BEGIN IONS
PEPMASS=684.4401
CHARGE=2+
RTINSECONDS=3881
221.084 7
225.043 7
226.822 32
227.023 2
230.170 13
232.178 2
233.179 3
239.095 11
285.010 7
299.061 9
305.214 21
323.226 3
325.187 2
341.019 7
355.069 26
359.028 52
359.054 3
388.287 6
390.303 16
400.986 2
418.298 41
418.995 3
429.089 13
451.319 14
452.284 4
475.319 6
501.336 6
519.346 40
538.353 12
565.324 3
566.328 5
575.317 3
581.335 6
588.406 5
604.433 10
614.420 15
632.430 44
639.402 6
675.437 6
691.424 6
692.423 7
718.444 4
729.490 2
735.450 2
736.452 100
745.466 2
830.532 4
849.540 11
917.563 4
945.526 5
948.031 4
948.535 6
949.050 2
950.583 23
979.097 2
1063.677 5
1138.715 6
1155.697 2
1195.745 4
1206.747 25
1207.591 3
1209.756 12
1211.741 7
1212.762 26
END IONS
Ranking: {"(+304.21)-ITLPTSK(+304.21)": 0.99}
Molecular formula: C50[13C]14H112N10[15N]4O17
Theoretical neutral mass: 1366.8681 Da
Precursor error: -1.8 ppm
Explained intensity: 50%
Bonds covered: 6 of 6
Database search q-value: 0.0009
Protein: histidine kinase (kdpD, Q6MLZ7)
Precursor neutral mass: 1366.866 Da
Interpreted peaks:
tag ion	305.214
a1+	390.303
b1+	418.298
y1+	451.319
b2-H2O+	501.336
b2+	519.346
y2+	538.353
a3+	604.433
b3-H2O+	614.420
b3+	632.430
y3+	639.402
precursor-H2O++	675.437
y4-H2O+	718.444
y4+	736.452
b5+	830.532
y5+	849.540
b6+	917.563
y6+	950.583

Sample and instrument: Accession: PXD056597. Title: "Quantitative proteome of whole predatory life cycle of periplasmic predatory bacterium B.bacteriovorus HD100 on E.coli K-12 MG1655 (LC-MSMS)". The sample was sourced from Bdellovibrio bacteriovorus HD100. Conditions of this sample: strain: HD100 and K-12 MG1655; material: cell pellet; genotype: wild type; medium: Ca/HEPES buffer. Proteins were subjected to digestion with trypsin. Acquisition instrument: Orbitrap Fusion Lumos.